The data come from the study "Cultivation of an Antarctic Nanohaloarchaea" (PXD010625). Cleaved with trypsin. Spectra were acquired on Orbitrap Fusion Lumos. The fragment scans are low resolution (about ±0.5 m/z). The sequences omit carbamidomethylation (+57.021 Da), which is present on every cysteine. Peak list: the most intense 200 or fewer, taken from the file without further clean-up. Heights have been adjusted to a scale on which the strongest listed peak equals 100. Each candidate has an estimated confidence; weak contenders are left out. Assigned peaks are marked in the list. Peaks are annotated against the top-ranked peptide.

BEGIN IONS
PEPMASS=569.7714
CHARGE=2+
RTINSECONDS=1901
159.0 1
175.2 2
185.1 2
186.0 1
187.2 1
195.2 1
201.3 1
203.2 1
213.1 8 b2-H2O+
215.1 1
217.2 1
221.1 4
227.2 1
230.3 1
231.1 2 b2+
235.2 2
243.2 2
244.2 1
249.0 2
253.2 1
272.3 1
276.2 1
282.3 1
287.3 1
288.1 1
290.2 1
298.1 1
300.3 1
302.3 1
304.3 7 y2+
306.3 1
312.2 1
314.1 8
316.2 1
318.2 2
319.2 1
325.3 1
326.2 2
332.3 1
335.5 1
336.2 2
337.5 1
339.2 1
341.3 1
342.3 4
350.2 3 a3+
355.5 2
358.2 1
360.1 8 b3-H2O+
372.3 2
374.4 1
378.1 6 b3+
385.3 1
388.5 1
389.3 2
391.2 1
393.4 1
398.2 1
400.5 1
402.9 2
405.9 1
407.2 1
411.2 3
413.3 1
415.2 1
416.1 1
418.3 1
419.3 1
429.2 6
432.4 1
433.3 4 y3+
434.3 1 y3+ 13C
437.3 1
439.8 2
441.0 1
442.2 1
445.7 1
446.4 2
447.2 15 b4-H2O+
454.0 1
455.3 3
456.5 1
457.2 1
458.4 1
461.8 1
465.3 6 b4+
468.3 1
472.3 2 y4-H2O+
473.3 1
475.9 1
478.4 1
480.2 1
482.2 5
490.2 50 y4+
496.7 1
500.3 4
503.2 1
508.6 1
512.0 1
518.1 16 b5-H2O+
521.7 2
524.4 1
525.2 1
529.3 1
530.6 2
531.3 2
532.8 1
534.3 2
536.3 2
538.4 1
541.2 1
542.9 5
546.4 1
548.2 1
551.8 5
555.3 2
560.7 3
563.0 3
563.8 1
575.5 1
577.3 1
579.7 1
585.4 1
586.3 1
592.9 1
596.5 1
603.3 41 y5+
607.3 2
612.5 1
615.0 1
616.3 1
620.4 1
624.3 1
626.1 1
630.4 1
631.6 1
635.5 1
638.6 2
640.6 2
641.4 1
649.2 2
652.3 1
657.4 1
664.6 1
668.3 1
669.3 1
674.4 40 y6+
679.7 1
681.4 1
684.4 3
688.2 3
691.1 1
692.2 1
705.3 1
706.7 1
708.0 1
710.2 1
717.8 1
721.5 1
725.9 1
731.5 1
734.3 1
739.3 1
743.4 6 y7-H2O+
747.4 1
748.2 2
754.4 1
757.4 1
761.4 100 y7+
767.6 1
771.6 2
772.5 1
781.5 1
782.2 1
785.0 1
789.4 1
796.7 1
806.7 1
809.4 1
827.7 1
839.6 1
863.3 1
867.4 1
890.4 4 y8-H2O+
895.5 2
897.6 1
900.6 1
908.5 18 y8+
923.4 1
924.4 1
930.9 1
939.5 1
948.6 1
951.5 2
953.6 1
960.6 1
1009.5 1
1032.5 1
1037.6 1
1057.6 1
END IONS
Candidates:
  [Acetyl]-STFSAIGEER 99%
PTMs: acetylation on the N-terminus | Elemental formula: C48H75N13O19 | Calculated mass: 1137.5302 Da | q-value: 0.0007 | Residues whose order the peaks leave open: S1-T2, E9-R10